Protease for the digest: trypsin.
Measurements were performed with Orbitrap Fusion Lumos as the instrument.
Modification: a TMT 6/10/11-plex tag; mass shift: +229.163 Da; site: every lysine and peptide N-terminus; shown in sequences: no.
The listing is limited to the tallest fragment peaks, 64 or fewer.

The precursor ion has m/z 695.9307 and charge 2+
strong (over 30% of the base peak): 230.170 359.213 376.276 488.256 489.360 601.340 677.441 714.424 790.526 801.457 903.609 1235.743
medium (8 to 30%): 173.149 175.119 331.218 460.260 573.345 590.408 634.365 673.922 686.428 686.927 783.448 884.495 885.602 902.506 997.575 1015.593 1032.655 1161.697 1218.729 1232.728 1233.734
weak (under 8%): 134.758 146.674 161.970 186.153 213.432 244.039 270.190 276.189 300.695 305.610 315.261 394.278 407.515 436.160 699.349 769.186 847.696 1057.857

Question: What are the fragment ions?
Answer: 376.276 (y1+ +K), 489.360 (y2+ +L), 590.408 (y3+ +T), 677.441 (y4+ +S), 790.526 (y5+ +I), 903.609 (y6+ +L), 1032.655 (y7+ +E), 359.213 (b1+ +E), 488.256 (b2+ +E), 601.340 (b3+ +L), 714.424 (b4+ +I), 801.457 (b5+ +S), 902.506 (b6+ +T), 1015.593 (b7+ +L), 885.602 (y6-H2O+), 783.448 (b5-H2O+), 884.495 (b6-H2O+), 997.575 (b7-H2O+), 331.218 (a1+), 460.260 (a2+), 573.345 (a3+), 686.428 (a4+), 686.927 (parent-H2O++), 230.170 (whole tag)

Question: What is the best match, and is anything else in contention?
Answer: EELISTLK (99%)

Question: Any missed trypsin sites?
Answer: Zero missed sites.

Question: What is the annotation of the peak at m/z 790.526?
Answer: Peak m/z 790.526 -> y5+: the last 5 residues (ISTLK), charge 1+.

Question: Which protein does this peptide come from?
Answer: Golgin B1 (GOLGB1, A0A8I3P7Z4), residues 198 to 205; the same sequence is also encoded elsewhere (other genes: 9).